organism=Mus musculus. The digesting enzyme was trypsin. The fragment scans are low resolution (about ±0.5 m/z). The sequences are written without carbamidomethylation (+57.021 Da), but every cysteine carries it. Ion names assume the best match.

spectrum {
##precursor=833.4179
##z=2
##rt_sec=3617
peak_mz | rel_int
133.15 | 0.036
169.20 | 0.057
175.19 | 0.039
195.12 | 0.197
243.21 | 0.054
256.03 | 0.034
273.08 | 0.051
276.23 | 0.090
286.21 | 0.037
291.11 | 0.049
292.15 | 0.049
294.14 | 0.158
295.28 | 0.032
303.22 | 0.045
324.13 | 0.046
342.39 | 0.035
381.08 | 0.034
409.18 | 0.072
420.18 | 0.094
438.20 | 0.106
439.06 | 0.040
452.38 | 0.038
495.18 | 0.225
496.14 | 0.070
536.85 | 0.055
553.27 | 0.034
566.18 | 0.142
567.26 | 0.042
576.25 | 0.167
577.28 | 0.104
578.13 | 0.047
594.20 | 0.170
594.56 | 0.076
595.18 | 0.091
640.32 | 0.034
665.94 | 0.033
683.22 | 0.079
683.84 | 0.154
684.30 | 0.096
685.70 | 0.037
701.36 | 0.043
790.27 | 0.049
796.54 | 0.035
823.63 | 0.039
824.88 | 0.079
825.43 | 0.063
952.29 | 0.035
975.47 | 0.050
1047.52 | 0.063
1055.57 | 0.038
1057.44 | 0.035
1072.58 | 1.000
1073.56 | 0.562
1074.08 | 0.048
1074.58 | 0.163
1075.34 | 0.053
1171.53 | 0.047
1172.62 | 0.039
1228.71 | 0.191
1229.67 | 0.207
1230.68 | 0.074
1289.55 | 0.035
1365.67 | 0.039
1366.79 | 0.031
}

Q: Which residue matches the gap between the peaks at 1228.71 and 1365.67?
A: The match is histidine (H): gap 136.96, residue mass 137.06.

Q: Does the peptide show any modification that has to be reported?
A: No modifications to list.

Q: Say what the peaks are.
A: {"y1 +R": 175.19, "y3 +AG": 303.22, "y11": 1072.58, "y13 +GV": 1228.71, "y14 +H": 1365.67, "y14^2+": 683.84, "b3 +NWH": 438.20, "b4 +G": 495.18, "b5 +V": 594.20, "y3-NH3": 286.21, "y11-NH3": 1055.57, "b3-H2O": 420.18, "a2": 273.08, "a5": 566.18, "b5-H2O or y6": 576.25, "b3 13C": 439.06, "b4 13C": 496.14, "y11 13C": 1073.56, "y14 13C": 1366.79}

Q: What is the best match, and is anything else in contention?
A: NWHGVPGKVDAAMAGR
Estimated confidence: very strong, 99%

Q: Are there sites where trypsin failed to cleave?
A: The sequence shows 1: after K8.

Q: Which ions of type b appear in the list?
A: b3, b4 and b5.